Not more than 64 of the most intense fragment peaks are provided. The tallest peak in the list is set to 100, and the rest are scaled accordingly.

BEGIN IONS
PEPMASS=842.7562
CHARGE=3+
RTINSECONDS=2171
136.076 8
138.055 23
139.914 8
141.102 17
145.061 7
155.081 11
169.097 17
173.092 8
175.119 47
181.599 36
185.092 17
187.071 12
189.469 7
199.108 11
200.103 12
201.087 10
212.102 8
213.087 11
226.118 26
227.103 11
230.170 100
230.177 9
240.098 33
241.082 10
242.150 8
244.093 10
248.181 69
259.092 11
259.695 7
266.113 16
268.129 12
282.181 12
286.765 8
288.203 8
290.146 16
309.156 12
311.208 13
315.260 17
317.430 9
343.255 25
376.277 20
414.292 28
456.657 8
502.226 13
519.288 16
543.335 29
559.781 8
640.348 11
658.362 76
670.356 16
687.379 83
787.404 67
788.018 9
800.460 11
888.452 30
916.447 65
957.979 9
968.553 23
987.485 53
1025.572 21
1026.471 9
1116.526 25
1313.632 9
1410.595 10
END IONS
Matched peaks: [(175.119, "y1 +R"), (288.203, "y2 +L"), (519.288, "y5 +GSS"), (687.379, "y7 +PA"), (800.460, "y8 +L"), (968.553, "y10 +PA"), (1025.572, "y11 +G"), (343.255, "b1 +(+229.16)-L"), (414.292, "b2 +A"), (543.335, "b3 +E"), (658.362, "b4 +D"), (787.404, "b5 +E"), (916.447, "b6 +E"), (987.485, "b7 +A"), (1116.526, "b8 +E"), (670.356, "y7-NH3"), (640.348, "b4-H2O"), (315.260, "a1"), (888.452, "a6"), (141.102, "internal-PA-CO"), (145.061, "internal-GS"), (155.081, "internal-GP"), (169.097, "internal-PA"), (173.092, "internal-AE-CO"), (187.071, "internal-GE"), (200.103, "internal-QA"), (201.087, "internal-AE"), (226.118, "internal-GPA"), (241.082, "internal-EE-H2O"), (244.093, "internal-GEG"), (259.092, "internal-EE"), (282.181, "internal-PAL"), (230.170, "whole tag")]
Interpretation: (+229.16)-LAEDEEAEQAGEGPALPAGSSLR
Assignment confidence: 0.99
Modifications: a TMT 6/10/11-plex tag on the N-terminus
Elemental formula: C103[13C]4H173N28[15N]O41
Monoisotopic mass: 2525.2448 Da
Taxon: Rattus norvegicus
Order taken from the database: Q9-E12, P14-A15, P17-A18, G19-S21

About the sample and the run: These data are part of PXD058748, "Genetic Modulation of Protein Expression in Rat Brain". The analysed material came from Rattus norvegicus. Protease: trypsin. Run on Orbitrap Fusion, fragmented with HCD.